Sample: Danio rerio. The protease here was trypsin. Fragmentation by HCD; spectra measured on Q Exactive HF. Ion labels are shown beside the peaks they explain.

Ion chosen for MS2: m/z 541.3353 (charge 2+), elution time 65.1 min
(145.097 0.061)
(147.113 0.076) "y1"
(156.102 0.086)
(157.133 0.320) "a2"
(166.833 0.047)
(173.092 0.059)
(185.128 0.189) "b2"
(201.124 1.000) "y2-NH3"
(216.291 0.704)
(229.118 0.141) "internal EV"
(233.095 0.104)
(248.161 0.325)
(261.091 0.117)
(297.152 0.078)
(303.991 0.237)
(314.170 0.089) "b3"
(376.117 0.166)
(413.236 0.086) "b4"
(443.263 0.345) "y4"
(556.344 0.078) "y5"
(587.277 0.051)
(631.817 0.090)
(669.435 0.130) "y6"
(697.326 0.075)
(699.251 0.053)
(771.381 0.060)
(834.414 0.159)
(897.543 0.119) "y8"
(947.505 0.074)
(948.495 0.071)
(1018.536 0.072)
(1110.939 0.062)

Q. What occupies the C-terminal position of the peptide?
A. Lysine (K).

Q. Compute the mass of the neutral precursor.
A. The expression (m/z − 1.00728) × 2 evaluates to 1080.656 Da.

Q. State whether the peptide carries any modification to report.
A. No, none.

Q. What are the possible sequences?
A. AIEVILPQAK (prob. 99%)

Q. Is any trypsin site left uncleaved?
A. It has none.

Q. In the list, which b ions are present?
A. b2, b3 and b4.

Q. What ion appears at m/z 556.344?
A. m/z 556.344 is labelled y5, which refers to the last 5 residues (LPQAK), charge 1+.

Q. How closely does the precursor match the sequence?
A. m/z (calc) = 541.3344; error = +1.6 ppm.